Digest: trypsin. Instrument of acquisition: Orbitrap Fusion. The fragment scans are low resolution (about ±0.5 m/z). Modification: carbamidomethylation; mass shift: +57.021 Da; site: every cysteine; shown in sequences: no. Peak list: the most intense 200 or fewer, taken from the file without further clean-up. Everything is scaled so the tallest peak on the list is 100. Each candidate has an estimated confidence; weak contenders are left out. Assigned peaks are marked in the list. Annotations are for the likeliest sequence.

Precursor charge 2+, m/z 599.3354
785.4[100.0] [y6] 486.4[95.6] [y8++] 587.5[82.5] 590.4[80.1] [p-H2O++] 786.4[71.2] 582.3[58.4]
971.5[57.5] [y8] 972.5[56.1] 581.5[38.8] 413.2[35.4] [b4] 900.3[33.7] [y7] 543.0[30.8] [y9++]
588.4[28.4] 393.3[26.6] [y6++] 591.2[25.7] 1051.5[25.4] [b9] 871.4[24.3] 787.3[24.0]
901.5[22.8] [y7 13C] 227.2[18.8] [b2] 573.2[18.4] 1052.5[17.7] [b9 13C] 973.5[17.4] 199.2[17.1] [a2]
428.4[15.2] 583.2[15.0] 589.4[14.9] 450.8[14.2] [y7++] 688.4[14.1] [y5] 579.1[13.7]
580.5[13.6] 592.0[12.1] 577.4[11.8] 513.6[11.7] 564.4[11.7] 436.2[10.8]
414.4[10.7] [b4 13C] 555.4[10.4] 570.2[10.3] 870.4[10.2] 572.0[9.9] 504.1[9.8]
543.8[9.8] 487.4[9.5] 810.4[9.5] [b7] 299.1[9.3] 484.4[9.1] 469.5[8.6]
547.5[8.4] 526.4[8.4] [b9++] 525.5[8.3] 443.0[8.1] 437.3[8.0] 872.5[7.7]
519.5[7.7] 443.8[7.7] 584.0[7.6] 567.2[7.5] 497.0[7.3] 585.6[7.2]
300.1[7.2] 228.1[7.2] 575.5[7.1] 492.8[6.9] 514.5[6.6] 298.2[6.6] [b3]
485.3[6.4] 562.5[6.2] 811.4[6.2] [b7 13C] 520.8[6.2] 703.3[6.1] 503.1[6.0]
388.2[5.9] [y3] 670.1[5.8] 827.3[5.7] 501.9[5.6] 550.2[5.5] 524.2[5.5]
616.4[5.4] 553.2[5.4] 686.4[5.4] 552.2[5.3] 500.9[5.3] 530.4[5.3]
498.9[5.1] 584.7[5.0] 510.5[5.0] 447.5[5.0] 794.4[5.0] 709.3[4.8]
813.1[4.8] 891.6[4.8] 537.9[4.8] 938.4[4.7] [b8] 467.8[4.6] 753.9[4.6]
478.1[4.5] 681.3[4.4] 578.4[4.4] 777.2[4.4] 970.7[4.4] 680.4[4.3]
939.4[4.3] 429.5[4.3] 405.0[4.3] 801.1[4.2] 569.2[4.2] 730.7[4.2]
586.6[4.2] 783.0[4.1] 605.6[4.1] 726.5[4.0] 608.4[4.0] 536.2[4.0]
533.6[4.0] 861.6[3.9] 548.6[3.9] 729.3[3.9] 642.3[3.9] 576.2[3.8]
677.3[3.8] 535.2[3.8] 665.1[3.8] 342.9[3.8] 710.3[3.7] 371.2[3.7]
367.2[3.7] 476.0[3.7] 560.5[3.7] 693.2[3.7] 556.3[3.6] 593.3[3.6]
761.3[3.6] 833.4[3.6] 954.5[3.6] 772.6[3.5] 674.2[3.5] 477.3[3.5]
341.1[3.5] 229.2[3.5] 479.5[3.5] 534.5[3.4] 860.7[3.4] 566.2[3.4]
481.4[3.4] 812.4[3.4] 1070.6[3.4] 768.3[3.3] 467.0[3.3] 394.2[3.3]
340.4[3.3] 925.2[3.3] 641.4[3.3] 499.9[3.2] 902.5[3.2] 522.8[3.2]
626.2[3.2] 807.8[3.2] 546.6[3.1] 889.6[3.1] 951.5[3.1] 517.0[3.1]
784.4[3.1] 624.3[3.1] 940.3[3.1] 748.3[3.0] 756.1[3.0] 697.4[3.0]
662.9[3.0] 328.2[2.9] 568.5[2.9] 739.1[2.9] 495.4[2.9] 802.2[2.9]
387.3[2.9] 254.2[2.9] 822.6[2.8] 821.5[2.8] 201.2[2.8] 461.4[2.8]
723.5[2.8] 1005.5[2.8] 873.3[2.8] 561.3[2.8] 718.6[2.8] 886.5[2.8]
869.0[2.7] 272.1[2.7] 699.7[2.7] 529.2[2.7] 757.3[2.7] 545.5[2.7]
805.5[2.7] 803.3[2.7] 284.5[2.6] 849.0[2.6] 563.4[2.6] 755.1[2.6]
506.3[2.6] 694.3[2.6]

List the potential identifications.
{"LLADPYHQIK": "99%"}